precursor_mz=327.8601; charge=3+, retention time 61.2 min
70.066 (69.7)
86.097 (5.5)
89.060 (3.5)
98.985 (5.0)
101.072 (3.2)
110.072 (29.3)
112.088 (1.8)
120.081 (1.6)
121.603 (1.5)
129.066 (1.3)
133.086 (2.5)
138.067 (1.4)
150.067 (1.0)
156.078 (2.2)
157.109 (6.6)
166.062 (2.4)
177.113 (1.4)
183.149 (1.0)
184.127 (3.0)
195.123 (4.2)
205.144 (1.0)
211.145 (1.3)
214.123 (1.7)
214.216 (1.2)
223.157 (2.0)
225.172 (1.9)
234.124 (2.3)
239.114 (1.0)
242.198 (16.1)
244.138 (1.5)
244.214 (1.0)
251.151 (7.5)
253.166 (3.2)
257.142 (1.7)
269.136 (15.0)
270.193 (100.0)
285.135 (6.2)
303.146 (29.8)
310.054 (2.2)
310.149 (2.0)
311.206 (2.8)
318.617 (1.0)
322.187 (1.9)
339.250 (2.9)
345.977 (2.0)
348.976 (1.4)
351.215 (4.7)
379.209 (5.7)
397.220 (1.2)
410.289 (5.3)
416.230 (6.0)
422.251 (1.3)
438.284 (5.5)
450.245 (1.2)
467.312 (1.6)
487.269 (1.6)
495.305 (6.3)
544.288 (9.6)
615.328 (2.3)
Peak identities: Imm-P (70.066), Imm-L/I (86.097), int AG-CO (101.072), Imm-H (110.072), Imm-R-NH3 (112.088), Imm-F (120.081), int AG (129.066), int LP-CO (183.149), b3^2+ (184.127), int LP (211.145), int IH-CO (223.157), a2 (242.198), y4^2+ (244.138), int IH (251.151), b2-NH3 (253.166), b2 (270.193), y2-H2O (285.135), y2 (303.146), prec-NH3^3+ (322.187), a3 (339.250), int GAIH (379.209), a4 (410.289), y3 (416.230), b4 (438.284), a5 (467.312), y4 (487.269), b5 (495.305), y5 (544.288), y6 (615.328)
Hits: {"RLPAGAIHF": 0.99}
Modifications: none
Molecular formula: C46H72N14O10
Monoisotopic mass: 980.5556 Da
Precursor error: +2.9 ppm
Backbone bonds with an ion: 6 of 8
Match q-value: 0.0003
Protein: Protein OS-9 (OS9, Q13438)
Location: 74-82
Order not shown by the fragments: R1-L2, H8-F9

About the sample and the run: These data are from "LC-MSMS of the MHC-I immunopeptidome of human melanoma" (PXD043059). The sample comes from Homo sapiens. Sample conditions: extract: MHC class I immunoprecipitated peptides. The peptides went into the measurement without being digested by a protease. Data were collected on orbitrap.